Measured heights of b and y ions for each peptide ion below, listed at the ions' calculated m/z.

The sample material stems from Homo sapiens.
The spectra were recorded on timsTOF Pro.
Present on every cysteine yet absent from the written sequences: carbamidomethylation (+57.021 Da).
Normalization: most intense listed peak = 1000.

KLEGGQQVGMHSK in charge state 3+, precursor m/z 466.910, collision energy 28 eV
#1 Mz=1028.494 | int=244 | label=y10
#2 Mz=897.479 | int=329 | label=b9
#3 Mz=840.457 | int=317 | label=b8
#4 Mz=786.393 | int=579 | label=y7
#5 Mz=741.389 | int=567 | label=b7
#6 Mz=658.334 | int=488 | label=y6
#7 Mz=613.330 | int=542 | label=b6
#8 Mz=583.293 | int=323 | label=b11^2
#9 Mz=579.272 | int=408 | label=y11^2
#10 Mz=559.266 | int=1000 | label=y5
#11 Mz=502.244 | int=671 | label=y4
#12 Mz=428.250 | int=585 | label=b4
#13 Mz=371.204 | int=738 | label=y3
#14 Mz=371.198 | int=677 | label=b7^2
#15 Mz=234.145 | int=537 | label=y2

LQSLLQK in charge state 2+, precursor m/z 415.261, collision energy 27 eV
#1 Mz=716.430 | int=553 | label=y6
#2 Mz=588.372 | int=1000 | label=y5
#3 Mz=555.350 | int=296 | label=b5
#4 Mz=501.340 | int=335 | label=y4
#5 Mz=442.266 | int=827 | label=b4
#6 Mz=388.255 | int=625 | label=y3
#7 Mz=329.182 | int=307 | label=b3
#8 Mz=275.171 | int=229 | label=y2
#9 Mz=242.150 | int=698 | label=b2

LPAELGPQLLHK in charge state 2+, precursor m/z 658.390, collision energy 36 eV
#1 Mz=1105.636 | int=421 | label=y10
#2 Mz=1034.599 | int=414 | label=y9
#3 Mz=1032.609 | int=469 | label=b10
#4 Mz=919.525 | int=565 | label=b9
#5 Mz=905.557 | int=993 | label=y8
#6 Mz=792.473 | int=724 | label=y7
#7 Mz=735.451 | int=841 | label=y6
#8 Mz=638.398 | int=552 | label=y5
#9 Mz=524.308 | int=483 | label=b5
#10 Mz=510.340 | int=1000 | label=y4
#11 Mz=411.224 | int=476 | label=b4
#12 Mz=397.256 | int=766 | label=y3
#13 Mz=284.172 | int=931 | label=y2

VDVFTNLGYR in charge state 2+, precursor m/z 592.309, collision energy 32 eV
#1 Mz=1084.542 | int=189 | label=y9
#2 Mz=969.515 | int=430 | label=y8
#3 Mz=870.447 | int=1000 | label=y7
#4 Mz=723.378 | int=526 | label=y6
#5 Mz=622.331 | int=406 | label=y5
#6 Mz=562.287 | int=490 | label=b5
#7 Mz=508.288 | int=293 | label=y4
#8 Mz=461.239 | int=321 | label=b4
#9 Mz=395.204 | int=281 | label=y3
#10 Mz=338.182 | int=293 | label=y2